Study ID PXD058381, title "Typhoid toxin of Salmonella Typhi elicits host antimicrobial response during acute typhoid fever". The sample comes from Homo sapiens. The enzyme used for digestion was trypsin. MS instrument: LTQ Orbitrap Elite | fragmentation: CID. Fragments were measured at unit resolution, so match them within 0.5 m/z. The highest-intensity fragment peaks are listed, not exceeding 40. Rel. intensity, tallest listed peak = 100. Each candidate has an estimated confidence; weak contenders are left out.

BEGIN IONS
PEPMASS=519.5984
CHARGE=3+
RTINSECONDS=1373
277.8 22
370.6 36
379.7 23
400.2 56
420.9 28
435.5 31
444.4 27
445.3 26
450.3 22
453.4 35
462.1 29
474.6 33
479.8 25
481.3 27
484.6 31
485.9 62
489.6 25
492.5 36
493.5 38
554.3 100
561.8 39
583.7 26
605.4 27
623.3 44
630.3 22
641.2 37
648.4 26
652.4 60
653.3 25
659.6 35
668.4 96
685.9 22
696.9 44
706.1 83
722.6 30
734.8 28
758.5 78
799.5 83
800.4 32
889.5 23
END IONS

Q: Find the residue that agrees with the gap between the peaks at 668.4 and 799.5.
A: Gap of 131.1 observed, consistent with residue mass 131.0 for methionine (M).

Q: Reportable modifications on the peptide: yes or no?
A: Yes, the peptide has oxidation on M12.

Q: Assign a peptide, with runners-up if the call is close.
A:
  KLQSTTVMNPYM[+15.9949]K [0.98]

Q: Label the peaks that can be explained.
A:
277.8  y4^2+
379.7  b7^2+
400.2  y6^2+
554.3  y4
668.4  y5
706.1  b12^2+
758.5  b7
799.5  y6
800.4  y6 isotope
889.5  b8

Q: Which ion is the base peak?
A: Assignment for m/z 554.3: y4, i.e. the last 4 residues (PYMK), charge 1+.